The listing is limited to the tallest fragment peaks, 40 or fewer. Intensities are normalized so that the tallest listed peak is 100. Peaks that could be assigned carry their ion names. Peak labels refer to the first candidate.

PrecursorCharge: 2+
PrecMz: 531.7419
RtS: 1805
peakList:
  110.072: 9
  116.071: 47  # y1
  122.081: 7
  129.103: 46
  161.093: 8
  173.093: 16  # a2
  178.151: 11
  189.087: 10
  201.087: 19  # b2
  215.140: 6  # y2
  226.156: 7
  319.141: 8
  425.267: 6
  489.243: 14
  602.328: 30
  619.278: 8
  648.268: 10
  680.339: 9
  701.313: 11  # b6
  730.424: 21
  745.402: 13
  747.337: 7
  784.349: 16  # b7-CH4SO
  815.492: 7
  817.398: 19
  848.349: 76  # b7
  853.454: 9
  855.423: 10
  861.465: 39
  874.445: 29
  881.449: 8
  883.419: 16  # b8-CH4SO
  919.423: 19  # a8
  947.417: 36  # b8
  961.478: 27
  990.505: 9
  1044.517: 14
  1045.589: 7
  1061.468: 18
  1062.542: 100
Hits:
  AEQKDEM[Oxidation]VP	98%
Modifications: oxidation on M7 | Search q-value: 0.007 | Species: Homo sapiens

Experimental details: Sampled organism(s): Homo sapiens. Sample details: strain: HCT116; material: colon cancer cells. Undigested sample; no protease applied. The data come from Orbitrap Fusion Lumos.